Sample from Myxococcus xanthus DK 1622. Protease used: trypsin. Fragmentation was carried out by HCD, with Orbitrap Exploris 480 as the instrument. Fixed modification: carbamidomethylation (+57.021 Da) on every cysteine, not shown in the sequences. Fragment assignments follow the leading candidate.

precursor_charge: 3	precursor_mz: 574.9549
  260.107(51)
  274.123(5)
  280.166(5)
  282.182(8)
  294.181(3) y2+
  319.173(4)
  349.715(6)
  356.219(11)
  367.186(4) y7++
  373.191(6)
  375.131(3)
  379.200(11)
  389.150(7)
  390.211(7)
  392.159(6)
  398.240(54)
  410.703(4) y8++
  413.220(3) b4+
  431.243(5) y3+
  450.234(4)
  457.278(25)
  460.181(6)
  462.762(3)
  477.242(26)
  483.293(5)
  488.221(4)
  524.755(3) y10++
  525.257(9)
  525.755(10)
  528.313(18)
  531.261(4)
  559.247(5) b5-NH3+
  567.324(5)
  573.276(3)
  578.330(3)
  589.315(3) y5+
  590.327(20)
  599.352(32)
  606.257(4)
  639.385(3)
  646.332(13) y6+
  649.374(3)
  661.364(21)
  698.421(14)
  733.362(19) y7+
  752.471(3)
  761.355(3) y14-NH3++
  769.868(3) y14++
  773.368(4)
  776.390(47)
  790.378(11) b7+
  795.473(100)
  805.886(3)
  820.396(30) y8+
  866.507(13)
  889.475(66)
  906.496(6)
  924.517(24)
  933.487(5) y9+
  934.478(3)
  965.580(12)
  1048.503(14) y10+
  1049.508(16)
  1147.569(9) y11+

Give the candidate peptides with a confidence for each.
{"LANNYVDISSGSAHFK": "near certain"}
Further peaks fit a co-eluting peptide: VCLDALSASGR [z=2] - 260.107 b2+; 319.173 y3+; 373.191 b3+; 390.211 y4+; 477.242 y5+; 488.221 b4+; 590.327 y6+; 661.364 y7+; 776.390 y8+; 889.475 y9+; 1049.508 y10+